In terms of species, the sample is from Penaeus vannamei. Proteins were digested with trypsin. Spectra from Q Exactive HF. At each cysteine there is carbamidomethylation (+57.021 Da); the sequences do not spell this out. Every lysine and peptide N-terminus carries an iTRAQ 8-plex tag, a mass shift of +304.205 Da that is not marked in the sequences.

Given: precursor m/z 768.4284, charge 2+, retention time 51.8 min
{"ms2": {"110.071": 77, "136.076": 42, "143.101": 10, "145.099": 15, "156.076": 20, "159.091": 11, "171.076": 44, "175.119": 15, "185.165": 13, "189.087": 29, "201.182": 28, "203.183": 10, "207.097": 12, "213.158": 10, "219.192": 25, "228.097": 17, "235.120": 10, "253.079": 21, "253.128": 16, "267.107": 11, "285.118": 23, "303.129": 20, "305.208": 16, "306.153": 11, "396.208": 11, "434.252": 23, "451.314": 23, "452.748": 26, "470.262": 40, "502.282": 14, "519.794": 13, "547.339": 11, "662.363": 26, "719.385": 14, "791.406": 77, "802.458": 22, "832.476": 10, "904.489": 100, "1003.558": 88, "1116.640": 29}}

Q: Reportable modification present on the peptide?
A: Negative.

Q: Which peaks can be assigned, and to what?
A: {"y2": 207.097, "b1": 434.252, "b2": 547.339, "b3": 662.363, "b4": 791.406, "b5": 904.489, "b6": 1003.558, "b7": 1116.640, "y2-H2O": 189.087, "y4-H2O": 303.129, "IV-CO internal": 185.165, "IV internal": 213.158}

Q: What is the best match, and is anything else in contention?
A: EIDEIVLVGGST
Match confidence: very strong

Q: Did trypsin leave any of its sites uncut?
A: The peptide contains none.

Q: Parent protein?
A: Bip (C7M84_015661, A0A423SQ51), residues 355 to 366; it is shared, with other genes numbering 2.

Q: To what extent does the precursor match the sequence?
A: Since the calculated m/z is 768.4271, the error works out to +1.7 ppm.

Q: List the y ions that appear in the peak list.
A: y2.